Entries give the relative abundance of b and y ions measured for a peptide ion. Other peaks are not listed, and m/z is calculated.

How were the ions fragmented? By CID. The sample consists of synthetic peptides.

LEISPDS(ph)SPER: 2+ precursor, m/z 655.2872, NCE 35
243.134  52.98 (b2)
356.218  18.99 (b3)
385.639  2.00 (y6(2+))
401.214  13.00 (y3)
434.166  35.01 (y7(2+))
443.250  30.00 (b4)
477.682  8.00 (y8(2+))
534.224  39.99 (y9(2+))
540.303  4.00 (b5)
598.745  14.00 (y10(2+))
770.272  9.00 (y6)
867.324  100.00 (y7)
909.360  1.00 (b8)
954.356  74.02 (y8)
1067.441  49.00 (y9)
1135.455  4.00 (b10)

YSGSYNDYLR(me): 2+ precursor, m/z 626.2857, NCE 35
189.135  5.00 (y1)
251.103  22.00 (b2)
302.219  10.00 (y2)
308.124  2.00 (b3)
395.156  10.00 (b4)
429.211  7.00 (y6(2+))
465.282  25.00 (y3)
472.727  3.00 (y7(2+))
501.238  16.00 (y8(2+))
544.754  29.00 (y9(2+))
558.219  16.00 (b5)
580.309  25.00 (y4)
672.262  5.00 (b6)
694.352  62.01 (y5)
787.289  10.00 (b7)
857.415  56.98 (y6)
944.447  18.99 (y7)
950.353  2.00 (b8)
1001.469  100.00 (y8)
1063.437  6.00 (b9)
1088.501  16.00 (y9)

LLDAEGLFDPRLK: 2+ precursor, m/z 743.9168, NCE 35
342.202  3.00 (b3)
413.239  1.00 (b4)
473.279  2.00 (y8(2+))
513.351  100.00 (y4)
542.282  3.00 (b5)
573.319  11.00 (y10(2+))
599.304  5.00 (b6)
628.378  4.00 (y5)
630.833  10.00 (y11(2+))
670.864  2.00 (b12(2+))
687.375  2.00 (y12(2+))
712.388  13.00 (b7)
775.446  8.00 (y6)
859.456  6.00 (b8)
888.530  3.00 (y7)
945.552  18.01 (y8)
974.483  32.01 (b9)
1074.594  6.00 (y9)
1145.631  2.00 (y10)
1227.637  1.00 (b11)
1260.658  4.00 (y11)
1340.721  2.00 (b12)

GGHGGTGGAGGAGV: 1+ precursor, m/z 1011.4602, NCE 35
303.166  1.00 (y4)
366.152  2.00 (b5)
431.225  1.00 (y6)
467.200  13.00 (b6)
488.246  1.00 (y7)
524.221  7.00 (b7)
545.268  7.00 (y8)
581.243  6.00 (b8)
646.315  1.00 (y9)
652.280  33.01 (b9)
703.337  14.00 (y10)
709.301  25.00 (b10)
760.358  31.01 (y11)
766.323  18.99 (b11)
837.360  97.02 (b12)
894.381  34.01 (b13)
897.417  100.00 (y12)

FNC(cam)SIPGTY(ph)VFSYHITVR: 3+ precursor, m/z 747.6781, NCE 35
244.663  1.00 (y4(2+))
262.119  3.00 (b2)
375.235  1.00 (y3)
422.149  4.00 (b3)
488.319  1.00 (y4)
622.265  6.00 (b5)
625.378  1.00 (y5)
682.824  4.00 (y10(2+))
719.318  7.00 (b6)
733.347  4.00 (y11(2+))
761.858  2.00 (y12(2+))
810.385  100.00 (y13(2+))
866.927  11.00 (y14(2+))
877.387  1.00 (b8)
910.443  28.00 (y15(2+))
933.900  1.00 (b15(2+))
990.458  26.00 (y16(2+))
1047.479  2.00 (y17(2+))

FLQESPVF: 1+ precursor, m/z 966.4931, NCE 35
362.207  20.00 (y3)
389.218  7.00 (b3)
449.239  24.00 (y4)
518.261  8.00 (b4)
578.282  6.00 (y5)
605.293  100.00 (b5)
702.346  11.00 (b6)
706.341  15.00 (y6)
801.414  96.00 (b7)
819.425  2.00 (y7)

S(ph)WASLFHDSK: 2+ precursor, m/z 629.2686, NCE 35
234.145  52.98 (y2)
317.153  1.00 (y5(2+))
349.172  21.00 (y3)
354.085  20.00 (b2)
417.211  6.00 (y7(2+))
425.122  31.01 (b3)
452.730  15.00 (y8(2+))
455.186  3.00 (b7(2+))
486.231  37.99 (y4)
512.154  6.00 (b4)
512.700  5.00 (b8(2+))
545.769  87.01 (y9(2+))
556.216  5.00 (b9(2+))
633.299  13.00 (y5)
746.383  28.00 (y6)
772.307  3.00 (b6)
833.415  100.00 (y7)
904.452  50.00 (y8)
909.365  14.00 (b7)
1024.392  50.98 (b8)
1090.532  3.00 (y9)
1111.424  7.00 (b9)

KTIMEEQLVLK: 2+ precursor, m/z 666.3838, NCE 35
230.150  6.00 (b2)
260.197  26.00 (y2)
343.234  6.00 (b3)
359.265  12.00 (y3)
429.750  1.00 (y7(2+))
430.713  6.00 (b7(2+))
472.349  11.00 (y4)
474.274  8.00 (b4)
487.255  4.00 (b8(2+))
495.270  2.00 (y8(2+))
536.789  3.00 (b9(2+))
551.812  3.00 (y9(2+))
593.331  2.00 (b10(2+))
600.408  18.01 (y5)
602.336  2.00 (y10(2+))
603.317  14.00 (b5)
729.451  35.01 (y6)
732.360  11.00 (b6)
858.493  52.00 (y7)
860.418  12.00 (b7)
973.502  27.00 (b8)
989.534  77.98 (y8)
1072.571  60.01 (b9)
1102.618  79.98 (y9)
1185.655  52.00 (b10)
1203.665  100.00 (y10)

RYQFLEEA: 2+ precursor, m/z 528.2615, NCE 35
219.098  9.00 (y2)
320.172  1.00 (b2)
348.140  11.00 (y3)
354.695  4.00 (b5(2+))
419.216  12.00 (b6(2+))
448.230  10.00 (b3)
461.224  6.00 (y4)
483.738  100.00 (b7(2+))
595.299  9.00 (b4)
608.293  6.00 (y5)
708.383  37.99 (b5)
837.425  40.99 (b6)
966.468  5.00 (b7)

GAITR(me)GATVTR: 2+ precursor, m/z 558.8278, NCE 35
175.119  21.00 (y1)
242.150  7.00 (b3)
257.161  1.00 (b5(2+))
276.167  6.00 (y2)
285.672  2.00 (b6(2+))
343.198  16.00 (b4)
371.714  2.00 (b8(2+))
375.235  5.00 (y3)
387.733  4.00 (y7(2+))
421.248  2.00 (b9(2+))
438.257  6.00 (y8(2+))
471.772  9.00 (b10(2+))
476.283  11.00 (y4)
494.799  5.00 (y9(2+))
513.314  21.00 (b5)
530.317  6.00 (y10(2+))
547.320  12.00 (y5)
570.336  2.00 (b6)
604.341  100.00 (y6)
641.373  11.00 (b7)
742.421  20.00 (b8)
774.458  2.00 (y7)
841.489  54.00 (b9)
875.506  5.00 (y8)
942.537  62.99 (b10)